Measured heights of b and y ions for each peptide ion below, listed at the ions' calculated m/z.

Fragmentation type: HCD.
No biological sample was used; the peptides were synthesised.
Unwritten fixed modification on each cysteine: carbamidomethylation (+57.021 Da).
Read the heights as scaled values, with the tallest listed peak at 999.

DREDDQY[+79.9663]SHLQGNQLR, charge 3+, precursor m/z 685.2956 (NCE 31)
  175.119 = 180 = y1
  272.135 = 40 = b2
  288.203 = 40 = y2
  401.178 = 40 = b3
  414.738 = 20 = y7^2+
  416.262 = 30 = y3
  483.267 = 210 = y8^2+
  501.664 = 60 = b7^2+
  516.205 = 180 = b4
  526.783 = 80 = y9^2+
  530.305 = 50 = y4
  587.326 = 529 = y5
  613.709 = 719 = b9^2+
  631.232 = 320 = b5
  648.298 = 70 = y10^2+
  670.251 = 290 = b10^2+
  712.328 = 130 = y11^2+
  715.385 = 999 = y6
  734.280 = 270 = b11^2+
  759.290 = 130 = b6
  762.791 = 40 = b12^2+
  769.841 = 150 = y12^2+
  819.813 = 80 = b13^2+
  827.354 = 80 = y13^2+
  828.469 = 619 = y7
  883.842 = 140 = b14^2+
  891.876 = 60 = y14^2+
  940.384 = 30 = b15^2+
  965.528 = 80 = y8
  1002.320 = 100 = b7
  1052.560 = 50 = y9
  1089.352 = 200 = b8
  1226.411 = 40 = b9

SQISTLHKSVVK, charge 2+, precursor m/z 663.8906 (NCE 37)
  147.113 = 210 = y1
  216.098 = 999 = b2
  246.181 = 90 = y2
  329.182 = 110 = b3
  345.250 = 20 = y3
  432.282 = 130 = y4
  499.803 = 60 = y9^2+
  556.345 = 60 = y10^2+
  560.377 = 120 = y5
  697.436 = 170 = y6
  810.520 = 60 = y7
  895.500 = 20 = b8
  911.567 = 110 = y8
  998.599 = 340 = y9
  1081.600 = 20 = b10
  1111.683 = 180 = y10

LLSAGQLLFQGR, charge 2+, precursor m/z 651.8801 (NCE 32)
  175.119 = 40 = y1
  227.175 = 370 = b2
  232.140 = 120 = y2
  314.207 = 120 = b3
  360.199 = 150 = y3
  385.245 = 20 = b4
  507.267 = 400 = y4
  538.796 = 10 = y10^2+
  570.325 = 60 = b6
  620.352 = 440 = y5
  683.409 = 20 = b7
  733.436 = 380 = y6
  861.494 = 140 = y7
  918.516 = 519 = y8
  989.553 = 270 = y9
  1076.585 = 999 = y10
  1189.669 = 50 = y11

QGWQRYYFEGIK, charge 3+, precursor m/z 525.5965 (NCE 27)
  147.113 = 230 = y1
  186.087 = 50 = b2
  260.197 = 30 = y2
  297.168 = 50 = y5^2+
  317.218 = 250 = y3
  372.167 = 130 = b3
  378.700 = 40 = y6^2+
  446.261 = 220 = y4
  460.232 = 20 = y7^2+
  538.282 = 999 = y8^2+
  593.329 = 789 = y5
  602.311 = 599 = y9^2+
  658.296 = 30 = b10^2+
  695.351 = 350 = y10^2+
  714.838 = 40 = b11^2+
  723.862 = 380 = y11^2+
  756.393 = 280 = y6
  919.456 = 90 = y7

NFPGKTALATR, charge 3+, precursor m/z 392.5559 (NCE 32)
  174.106 = 10 = y3^2+
  175.119 = 270 = y1
  230.648 = 20 = y4^2+
  262.119 = 70 = b2
  276.167 = 130 = y2
  347.204 = 480 = y3
  380.737 = 90 = y7^2+
  409.248 = 130 = y8^2+
  457.775 = 430 = y9^2+
  460.288 = 340 = y4
  531.325 = 500 = y5
  632.373 = 999 = y6
  760.468 = 130 = y7
  817.489 = 440 = y8

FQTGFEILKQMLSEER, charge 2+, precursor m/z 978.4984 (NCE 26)
  840.935 = 999 = y14^2+
  892.419 = 666 = y7
  1020.514 = 666 = y8
  1133.598 = 666 = y9
  1246.682 = 333 = y10

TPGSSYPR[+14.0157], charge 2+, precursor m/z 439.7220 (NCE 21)
  199.108 = 150 = b2
  256.129 = 30 = b3
  286.187 = 30 = y2
  343.161 = 40 = b4
  389.198 = 999 = y7^2+
  449.251 = 50 = y3
  536.283 = 110 = y4
  623.315 = 90 = y5
  680.336 = 390 = y6
  777.389 = 40 = y7

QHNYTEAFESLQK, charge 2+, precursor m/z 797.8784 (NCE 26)
  147.113 = 220 = y1
  266.125 = 649 = b2
  275.171 = 270 = y2
  380.168 = 180 = b3
  388.255 = 140 = y3
  475.287 = 500 = y4
  543.231 = 110 = b4
  604.330 = 340 = y5
  733.849 = 539 = y12^2+
  751.398 = 390 = y6
  822.436 = 519 = y7
  951.478 = 490 = y8
  991.427 = 40 = b8
  1052.526 = 999 = y9
  1120.469 = 50 = b9
  1215.589 = 519 = y10
  1329.632 = 999 = y11

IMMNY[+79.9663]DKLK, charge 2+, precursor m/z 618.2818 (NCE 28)
  147.113 = 40 = y1
  245.132 = 310 = b2
  260.197 = 20 = y2
  376.172 = 10 = b3
  388.292 = 40 = y3
  430.699 = 30 = y6^2+
  496.220 = 280 = y7^2+
  503.319 = 30 = y4
  561.740 = 380 = y8^2+
  733.245 = 10 = b5
  746.348 = 100 = y5
  860.391 = 390 = y6
  976.367 = 30 = b7
  991.432 = 999 = y7
  1089.451 = 30 = b8
  1122.472 = 220 = y8